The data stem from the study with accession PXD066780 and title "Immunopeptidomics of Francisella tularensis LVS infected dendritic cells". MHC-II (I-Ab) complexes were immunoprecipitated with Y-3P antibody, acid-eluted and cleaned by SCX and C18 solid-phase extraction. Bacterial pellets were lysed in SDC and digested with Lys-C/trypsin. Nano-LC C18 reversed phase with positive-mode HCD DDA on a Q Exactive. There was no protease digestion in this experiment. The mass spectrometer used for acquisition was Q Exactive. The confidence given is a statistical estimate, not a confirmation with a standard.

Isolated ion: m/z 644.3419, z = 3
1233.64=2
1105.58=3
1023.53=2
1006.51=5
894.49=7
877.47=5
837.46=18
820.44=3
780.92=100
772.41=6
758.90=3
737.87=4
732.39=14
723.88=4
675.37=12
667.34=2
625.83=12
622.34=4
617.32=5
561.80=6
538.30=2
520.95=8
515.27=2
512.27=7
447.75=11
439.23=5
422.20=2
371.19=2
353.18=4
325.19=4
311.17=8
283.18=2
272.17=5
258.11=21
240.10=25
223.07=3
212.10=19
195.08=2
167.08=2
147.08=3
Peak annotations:
780.92,y14²⁺
240.10,b2-H2O
258.11,b2
212.10,PN internal
732.39,y13²⁺
675.37,y12²⁺
625.83,y11²⁺
447.75,y8²⁺
520.95,y14³⁺
311.17,PNV internal
894.49,y8
512.27,y9²⁺
772.41,y14-NH3²⁺
561.80,y10²⁺
877.47,y8-NH3
617.32,y11-NH3²⁺
1006.51,y9-NH3
439.23,PNVQ internal
272.17,y2
325.19,LPN internal
353.18,b3-H2O
723.88,y13-NH3²⁺
622.34,y5-NH3
1105.58,y10-NH3
820.44,y7-NH3
538.30,PNVQV internal
667.34,PNVQVE internal
371.19,b3
1023.53,y9
1233.64,y11-NH3
Call: EQLPNVQVEGPTPNRPR
Probability: 99%
Chemical formula: C82H135N27O27
Calculated mass: 1930.0021 Da
Error: +0.9 ppm
Share of listed intensity explained: 88%
Bonds covered: 9 of 16
Taxon: Mus musculus
Measured neutral mass: 1930.004 Da